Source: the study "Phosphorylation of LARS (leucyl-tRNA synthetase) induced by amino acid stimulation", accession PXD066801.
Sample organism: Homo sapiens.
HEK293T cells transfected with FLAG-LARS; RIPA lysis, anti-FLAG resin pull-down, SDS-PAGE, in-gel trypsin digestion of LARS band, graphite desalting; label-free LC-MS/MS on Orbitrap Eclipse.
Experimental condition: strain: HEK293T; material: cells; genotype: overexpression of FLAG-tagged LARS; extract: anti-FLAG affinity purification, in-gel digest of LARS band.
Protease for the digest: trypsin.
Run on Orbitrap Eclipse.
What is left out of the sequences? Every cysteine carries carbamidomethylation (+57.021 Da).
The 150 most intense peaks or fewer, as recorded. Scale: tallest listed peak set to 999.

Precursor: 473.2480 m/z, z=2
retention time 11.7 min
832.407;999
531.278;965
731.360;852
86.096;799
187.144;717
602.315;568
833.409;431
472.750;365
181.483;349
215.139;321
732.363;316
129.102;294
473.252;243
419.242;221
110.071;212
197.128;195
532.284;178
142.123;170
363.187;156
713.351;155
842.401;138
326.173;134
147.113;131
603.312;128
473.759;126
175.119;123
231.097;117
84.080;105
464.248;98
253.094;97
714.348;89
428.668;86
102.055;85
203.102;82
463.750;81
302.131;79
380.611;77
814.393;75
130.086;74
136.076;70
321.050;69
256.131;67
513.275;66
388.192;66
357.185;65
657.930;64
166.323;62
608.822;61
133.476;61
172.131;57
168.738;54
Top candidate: ITEAPASEK (0.99)
Modified residues: none; From protein: High mobility group nucleosome-binding domain-containing protein 5 (HMGN5, P82970); Stretches of unproven order: P5-A6, S7-E8
Peaks accounted for:
y1 +K 147.113
y3 +SE 363.187
y5 +PA 531.278
y6 +A 602.315
y7 +E 731.360
y8 +T 832.407
b2 +IT 215.139
y1-H2O 129.102
y1-NH3 130.086
y5-H2O 513.275
y7-H2O 713.351
y8-H2O 814.393
b2-H2O 197.128
b3-H2O 326.173
a2 187.144
prec-H2O++ 464.248
int TE-CO 203.102
int TE 231.097
int PAS 256.131
immonium K-NH3 84.080
immonium L/I 86.096
immonium E 102.055
y5 isotope 532.284
y7-H2O isotope 714.348
y7 isotope 732.363
y8 isotope 833.409